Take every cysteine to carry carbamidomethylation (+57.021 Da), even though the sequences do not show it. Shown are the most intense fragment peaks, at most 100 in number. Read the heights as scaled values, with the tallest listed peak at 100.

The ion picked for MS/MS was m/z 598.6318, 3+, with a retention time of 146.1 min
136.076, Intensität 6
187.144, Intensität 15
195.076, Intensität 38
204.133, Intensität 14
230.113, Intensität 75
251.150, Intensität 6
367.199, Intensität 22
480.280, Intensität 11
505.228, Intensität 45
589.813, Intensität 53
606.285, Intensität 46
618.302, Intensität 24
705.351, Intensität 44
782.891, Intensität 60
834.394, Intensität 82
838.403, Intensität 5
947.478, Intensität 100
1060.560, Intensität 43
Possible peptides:
- TQFGYHLLEVTSRQD: confident, 99%
Mods: none
Precursor error: -0.5 ppm
Cleavages seen: 6 of 14
Precursor neutral mass: 1792.874 Da
Order not shown by the fragments: T1-Q2, F3-H6, T11-D15
Peak annotations:
136.076	imm Y
230.113	b2
251.150	int. HL
606.285	y5
705.351	y6
782.891	y13(2+)
834.394	y7
838.403	y14-NH3(2+)
947.478	y8
1060.560	y9

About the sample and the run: Sample species: Pseudomonas putida KT2440. Recorded for this sample: strain: PaW85 (KT2440 isogenic); material: whole cells; genotype: truA deletion; medium: M9 glucose + casamino acids; time: mid-log phase. Proteolysis: trypsin. The mass spectrometer was LTQ Orbitrap XL.